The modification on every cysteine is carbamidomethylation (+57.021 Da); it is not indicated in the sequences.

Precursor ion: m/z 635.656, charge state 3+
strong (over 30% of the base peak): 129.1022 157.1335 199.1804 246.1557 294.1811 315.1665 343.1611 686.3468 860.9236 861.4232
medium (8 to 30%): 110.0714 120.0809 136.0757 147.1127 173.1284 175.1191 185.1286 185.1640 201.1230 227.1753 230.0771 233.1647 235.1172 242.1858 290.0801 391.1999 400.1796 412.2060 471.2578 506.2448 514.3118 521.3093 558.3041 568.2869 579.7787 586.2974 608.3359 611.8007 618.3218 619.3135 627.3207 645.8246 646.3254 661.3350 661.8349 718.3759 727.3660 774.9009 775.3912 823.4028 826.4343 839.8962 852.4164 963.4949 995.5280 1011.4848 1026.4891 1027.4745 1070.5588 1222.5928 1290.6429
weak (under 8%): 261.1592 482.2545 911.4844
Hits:
1. AIGDNLVCVHVNHGLMR (99%)
Mods: only the fixed ones; Cleavages seen: 8 of 16; Observed mass: 1903.946 Da
Ion assignments: a2 157.13; y15++ isotope 861.42; y15++ 860.92; int DNL 343.16; b2 185.13; immonium H 110.07; y11++ isotope 661.83; y11++ 661.34; y8 963.49; y10++ 611.80; y1 175.12; y14-H2O++ 823.40; y10 1222.59; y6 727.37; y7 826.43; y15-NH3++ 852.42; y13++ 774.90; int IGDN 400.18; y8++ 482.25

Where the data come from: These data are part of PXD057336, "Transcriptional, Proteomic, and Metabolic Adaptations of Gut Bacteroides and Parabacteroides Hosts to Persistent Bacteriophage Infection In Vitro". The protease here was trypsin. Precursors were fragmented using HCD; instrument: Orbitrap Exploris 480.